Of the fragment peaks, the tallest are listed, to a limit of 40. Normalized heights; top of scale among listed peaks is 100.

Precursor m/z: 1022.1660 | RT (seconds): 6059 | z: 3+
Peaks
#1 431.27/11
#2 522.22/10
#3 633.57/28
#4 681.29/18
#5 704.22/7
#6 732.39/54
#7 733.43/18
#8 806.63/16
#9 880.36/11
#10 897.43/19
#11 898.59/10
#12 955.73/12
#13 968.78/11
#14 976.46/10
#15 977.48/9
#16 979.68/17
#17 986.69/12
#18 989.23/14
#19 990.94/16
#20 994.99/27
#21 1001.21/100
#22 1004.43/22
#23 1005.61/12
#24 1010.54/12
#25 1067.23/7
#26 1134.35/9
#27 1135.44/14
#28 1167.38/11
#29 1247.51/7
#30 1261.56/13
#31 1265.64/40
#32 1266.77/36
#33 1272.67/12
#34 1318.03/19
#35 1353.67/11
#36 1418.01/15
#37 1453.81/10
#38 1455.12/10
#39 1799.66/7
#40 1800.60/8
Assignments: y4 = 431.27 | y6 = 681.29 | y8 = 897.43 | y9 = 1010.54 | y12 = 1265.64 | y12(2+) = 633.57 | y14 = 1453.81 | y19(2+) = 1001.21 | y22(2+) = 1167.38 | b2 = 522.22 | b4 = 732.39 | b6 = 976.46 | b14 = 1799.66 | b19(2+) = 1135.44 | b21(2+) = 1261.56 | b22(2+) = 1318.03 | y8-17 = 880.36 | y12-18 = 1247.51 | b16-18(2+) or b16-17(2+) = 990.94 | b4 M+1 = 733.43 | y8 M+1 = 898.59 | y12 M+1 = 1266.77 | b14 M+1 = 1800.60
Top candidate: [+229.1629]-YEPIPFSASM[+15.9949]NESTPTGITDHIAQGR
Certainty: near certain
Modified residues: a TMT 6/10/11-plex tag on the N-terminus and oxidation on M10
Mass error: -1.6 ppm
Matched intensity: 68%
Bonds covered: 12 of 25
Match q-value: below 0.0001
Source protein: Isoform 3 of OCIA domain-containing protein 1 (Ociad1, Q9CRD0-3)
Protein positions: 161-186
Measured neutral mass: 3063.476 Da
Order taken from the database: Y1-E2, P3-I4, P5-F6, A8-E12, S13-T14, P15-G17, A23-R26

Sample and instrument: Origin (species): Mus musculus. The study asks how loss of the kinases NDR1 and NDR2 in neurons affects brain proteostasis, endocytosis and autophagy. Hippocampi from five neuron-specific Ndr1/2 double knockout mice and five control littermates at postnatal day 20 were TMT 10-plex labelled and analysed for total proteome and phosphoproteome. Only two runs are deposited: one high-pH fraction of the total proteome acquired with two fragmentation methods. Peptides were produced with trypsin as the protease. Spectra were acquired by CID fragmentation; the instrument was Orbitrap Eclipse. Fragment tolerance: 0.5 m/z.